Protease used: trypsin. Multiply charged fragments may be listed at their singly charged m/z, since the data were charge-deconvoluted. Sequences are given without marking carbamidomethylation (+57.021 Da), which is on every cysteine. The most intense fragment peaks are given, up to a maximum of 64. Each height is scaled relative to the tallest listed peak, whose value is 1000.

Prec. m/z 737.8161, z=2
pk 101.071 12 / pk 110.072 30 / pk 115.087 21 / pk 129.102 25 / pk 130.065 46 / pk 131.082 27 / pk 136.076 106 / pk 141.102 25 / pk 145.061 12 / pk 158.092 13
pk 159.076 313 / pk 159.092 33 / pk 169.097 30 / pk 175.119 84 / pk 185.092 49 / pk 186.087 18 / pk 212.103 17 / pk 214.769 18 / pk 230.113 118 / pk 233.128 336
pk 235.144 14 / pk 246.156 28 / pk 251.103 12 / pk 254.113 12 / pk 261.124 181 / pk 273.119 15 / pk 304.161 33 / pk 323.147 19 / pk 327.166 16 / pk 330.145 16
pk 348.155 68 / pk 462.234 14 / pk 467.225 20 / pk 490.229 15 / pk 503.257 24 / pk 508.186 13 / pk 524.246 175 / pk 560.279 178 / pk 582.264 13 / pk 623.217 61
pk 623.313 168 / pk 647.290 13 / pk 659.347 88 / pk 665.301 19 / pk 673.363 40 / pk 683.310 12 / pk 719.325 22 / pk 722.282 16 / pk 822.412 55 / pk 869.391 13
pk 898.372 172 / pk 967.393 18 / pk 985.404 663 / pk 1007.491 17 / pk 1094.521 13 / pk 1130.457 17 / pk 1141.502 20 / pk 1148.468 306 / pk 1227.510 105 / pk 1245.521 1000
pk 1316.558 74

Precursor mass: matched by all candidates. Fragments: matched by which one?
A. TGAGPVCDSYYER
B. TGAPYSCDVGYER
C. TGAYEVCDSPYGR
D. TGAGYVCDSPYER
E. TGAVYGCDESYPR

B fits best. The b and y ions that match come to 7 for A, 14 for B, 5 for C, 7 for D and 5 for E.

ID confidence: 0.99
Fragment annotation: 1245.52 y10+; 985.40 y8+; 233.13 PY-CO internal; 159.08 b2+; 1148.47 y9+; 261.12 PY internal; 524.25 y4+; 898.37 y7+; 623.31 y5+; 230.11 b3+; 136.08 Y immonium; 1227.51 y10-H2O+; 175.12 y1+; 1316.56 y11+; 348.16 PYS internal; 623.22 PYSCD internal; 304.16 y2+; 169.10 AP internal; 131.08 a2+; 141.10 AP-CO internal; 467.23 y3+; 967.39 y8-H2O+; 1130.46 y9-H2O+; 212.10 b3-H2O+; 327.17 b4+; 330.15 PYS-H2O internal; 722.28 PYSCDV internal; 490.23 b5+; 462.23 a5+; 158.09 y1-NH3+; 508.19 PYSC internal; 251.10 YS internal